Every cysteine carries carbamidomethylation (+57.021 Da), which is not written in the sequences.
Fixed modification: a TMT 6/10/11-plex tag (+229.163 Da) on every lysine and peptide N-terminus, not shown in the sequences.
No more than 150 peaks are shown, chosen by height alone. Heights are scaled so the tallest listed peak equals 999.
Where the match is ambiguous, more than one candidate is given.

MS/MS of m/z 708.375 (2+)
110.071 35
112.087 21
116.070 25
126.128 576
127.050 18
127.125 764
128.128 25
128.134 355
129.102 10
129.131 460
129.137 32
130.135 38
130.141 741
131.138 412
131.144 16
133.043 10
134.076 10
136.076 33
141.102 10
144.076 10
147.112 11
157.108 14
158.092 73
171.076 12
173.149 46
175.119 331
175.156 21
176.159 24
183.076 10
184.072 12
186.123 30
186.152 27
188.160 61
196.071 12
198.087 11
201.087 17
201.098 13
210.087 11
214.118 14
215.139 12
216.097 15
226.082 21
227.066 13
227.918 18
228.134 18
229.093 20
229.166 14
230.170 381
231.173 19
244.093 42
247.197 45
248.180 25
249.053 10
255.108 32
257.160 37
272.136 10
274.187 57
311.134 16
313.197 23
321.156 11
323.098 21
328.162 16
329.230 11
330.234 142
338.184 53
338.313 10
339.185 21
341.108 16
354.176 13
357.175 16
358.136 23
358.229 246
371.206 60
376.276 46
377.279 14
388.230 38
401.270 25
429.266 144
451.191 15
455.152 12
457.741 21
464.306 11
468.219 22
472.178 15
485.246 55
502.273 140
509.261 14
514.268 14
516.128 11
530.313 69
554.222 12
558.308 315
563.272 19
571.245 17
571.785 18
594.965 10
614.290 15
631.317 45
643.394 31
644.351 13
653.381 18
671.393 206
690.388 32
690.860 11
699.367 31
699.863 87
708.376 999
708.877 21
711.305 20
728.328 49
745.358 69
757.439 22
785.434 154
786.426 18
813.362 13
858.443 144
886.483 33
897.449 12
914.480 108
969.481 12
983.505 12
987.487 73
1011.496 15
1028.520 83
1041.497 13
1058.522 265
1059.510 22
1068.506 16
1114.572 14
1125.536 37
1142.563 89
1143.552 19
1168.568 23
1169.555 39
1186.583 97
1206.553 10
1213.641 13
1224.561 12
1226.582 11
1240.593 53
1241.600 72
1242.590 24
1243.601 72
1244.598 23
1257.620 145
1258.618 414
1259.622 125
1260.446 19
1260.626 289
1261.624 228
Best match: QAEINENNVR
Probability correct: 0.99
Formula: C55[13C]4H99N18[15N]O21
Monoisotopic mass: 1414.7367 Da
Intensity explained: 75%
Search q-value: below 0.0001
Protein match: MAP3K12-binding inhibitory protein 1 (MBIP, Q9NS73)
Position in protein: 171-180
Taxon: Homo sapiens
Observed mass: 1414.735 Da
What each peak is: 175.119 -> y1+, 274.187 -> y2+, 388.230 -> y3+, 502.273 -> y4+, 631.317 -> y5+, 745.358 -> y6+, 858.443 -> y7+, 987.487 -> y8+, 1058.522 -> y9+, 358.229 -> b1+, 429.266 -> b2+, 558.308 -> b3+, 671.393 -> b4+, 785.434 -> b5+, 914.480 -> b6+, 1028.520 -> b7+, 1142.563 -> b8+, 157.108 -> y1-H2O+, 158.092 -> y1-NH3+, 257.160 -> y2-NH3+, 371.206 -> y3-NH3+, 485.246 -> y4-NH3+, 614.290 -> y5-NH3+, 728.328 -> y6-NH3+, 969.481 -> y8-H2O+, 1041.497 -> y9-NH3+, 653.381 -> b4-H2O+, 897.449 -> b6-NH3+, 1011.496 -> b7-NH3+, 1125.536 -> b8-NH3+, 330.234 -> a1+, 401.270 -> a2+, 530.313 -> a3+, 643.394 -> a4+, 757.439 -> a5+, 886.483 -> a6+, 1114.572 -> a8+, 699.367 -> prec-H2O++, 699.863 -> prec-NH3++, 708.376 -> prec++, 183.076 -> internal-AE-H2O, 186.123 -> internal-NV-CO, 201.087 -> internal-AE, 201.098 -> internal-NN-CO, 214.118 -> internal-NV, 216.097 -> internal-NE-CO, 226.082 -> internal-NE-H2O, 228.134 -> internal-IN, 229.093 -> internal-NN, 244.093 -> internal-NE, 328.162 -> internal-NNV, 357.175 -> internal-EIN, 358.136 -> internal-NEN, 472.178 -> internal-NENN, 112.087 -> R-NH3 immonium, 230.170 -> cleaved tag, 126.128 -> reporter ion, 127.125 -> reporter ion, 128.128 -> reporter ion, 128.134 -> reporter ion, 129.131 -> reporter ion, 129.137 -> reporter ion, 130.135 -> reporter ion, 130.141 -> reporter ion, 131.138 -> reporter ion, 131.144 -> reporter ion, 231.173 -> cleaved tag isotope, 708.877 -> prec++ isotope

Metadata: The sample originates from Homo sapiens. Sample conditions: strain: HEK293; material: cell lysate; treatment: anti-myc co-immunoprecipitation (PMP22 bait); extract: anti-myc immunoprecipitate; method: TMT 6-plex, MudPIT LC-MS/MS. Peptides were produced with trypsin as the protease. For these spectra the fragmentation method was HCD.